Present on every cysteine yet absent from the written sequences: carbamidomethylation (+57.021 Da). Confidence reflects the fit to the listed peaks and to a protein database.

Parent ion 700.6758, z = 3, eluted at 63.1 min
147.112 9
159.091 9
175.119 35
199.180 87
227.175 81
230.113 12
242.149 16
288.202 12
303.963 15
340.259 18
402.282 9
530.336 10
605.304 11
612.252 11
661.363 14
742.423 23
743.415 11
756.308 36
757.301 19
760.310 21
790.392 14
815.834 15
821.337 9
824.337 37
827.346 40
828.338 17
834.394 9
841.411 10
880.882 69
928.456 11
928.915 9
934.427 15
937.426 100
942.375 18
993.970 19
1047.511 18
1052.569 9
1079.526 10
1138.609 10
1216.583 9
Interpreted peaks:
175.119: y1
199.180: a2
227.175: b2
242.149: int(IQ)
340.259: b3
612.252: y4
756.308: y6
760.310: y13++
815.834: y14-NH3++
824.337: y14++
827.346: y7
880.882: y15++
928.915: y16-NH3++
937.426: y16++
942.375: y8
993.970: y17++
Shortlist:
#1 ILIIQNAQLEDAGSYNCR, carrying a sodium ion in place of a proton (+21.982 Da) at an undetermined site (90%)

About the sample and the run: Taxonomy: Mus musculus. Protease used: trypsin. The measurements used Q Exactive HF as the mass spectrometer and HCD for fragmentation.